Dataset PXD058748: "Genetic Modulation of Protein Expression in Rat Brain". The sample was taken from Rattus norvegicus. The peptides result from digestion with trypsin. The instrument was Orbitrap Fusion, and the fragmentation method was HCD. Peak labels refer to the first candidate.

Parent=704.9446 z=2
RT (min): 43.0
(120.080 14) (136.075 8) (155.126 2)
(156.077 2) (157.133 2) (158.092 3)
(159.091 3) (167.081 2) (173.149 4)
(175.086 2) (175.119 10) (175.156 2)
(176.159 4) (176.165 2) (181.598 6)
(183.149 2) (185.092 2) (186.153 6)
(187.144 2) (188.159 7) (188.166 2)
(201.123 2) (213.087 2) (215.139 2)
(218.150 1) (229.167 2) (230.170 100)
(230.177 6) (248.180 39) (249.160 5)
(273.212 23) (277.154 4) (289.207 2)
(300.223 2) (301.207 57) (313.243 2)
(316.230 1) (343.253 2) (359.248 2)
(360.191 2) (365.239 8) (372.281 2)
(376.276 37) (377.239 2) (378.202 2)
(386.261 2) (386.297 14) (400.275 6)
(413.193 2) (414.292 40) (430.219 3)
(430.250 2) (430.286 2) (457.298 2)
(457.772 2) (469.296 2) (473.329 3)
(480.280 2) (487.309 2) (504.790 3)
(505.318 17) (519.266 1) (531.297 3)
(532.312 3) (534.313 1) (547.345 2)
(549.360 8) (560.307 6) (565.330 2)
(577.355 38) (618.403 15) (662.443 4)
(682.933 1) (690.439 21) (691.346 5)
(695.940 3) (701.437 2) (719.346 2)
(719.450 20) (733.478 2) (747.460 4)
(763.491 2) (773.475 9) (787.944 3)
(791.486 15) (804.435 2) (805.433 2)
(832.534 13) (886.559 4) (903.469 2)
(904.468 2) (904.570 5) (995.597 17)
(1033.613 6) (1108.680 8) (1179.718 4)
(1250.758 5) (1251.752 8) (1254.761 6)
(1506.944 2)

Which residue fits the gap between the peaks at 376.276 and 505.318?
Gap of 129.042 observed, consistent with residue mass 129.043 for glutamate (E).

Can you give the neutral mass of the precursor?
1407.875 Da, found by subtracting 1.00728 from the m/z and multiplying the difference by 2.

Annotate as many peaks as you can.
[(376.276, "y1 +K[TMT6plex]"), (505.318, "y2 +E"), (618.403, "y3 +L"), (719.450, "y4 +T"), (832.534, "y5 +L"), (995.597, "y6 +Y"), (1108.680, "y7 +I"), (301.207, "b1 +[TMT6plex]-A"), (414.292, "b2 +I"), (577.355, "b3 +Y"), (690.439, "b4 +L"), (791.486, "b5 +T"), (904.570, "b6 +L"), (1033.613, "b7 +E"), (359.248, "y1-17"), (487.309, "y2-18"), (701.437, "y4-18"), (773.475, "b5-18"), (886.559, "b6-18"), (273.212, "a1"), (386.297, "a2"), (549.360, "a3"), (662.443, "a4"), (763.491, "a5"), (695.940, "prec-18^2"), (187.144, "LT-28 internal"), (215.139, "LT internal"), (249.160, "IY-28 internal"), (277.154, "IY internal"), (360.191, "YLT-18 internal"), (378.202, "YLT internal"), (136.075, "imm(Y)"), (230.170, "tag ion")]

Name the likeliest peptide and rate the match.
{"[TMT6plex]-AIYLTLEK[TMT6plex]": "99%"}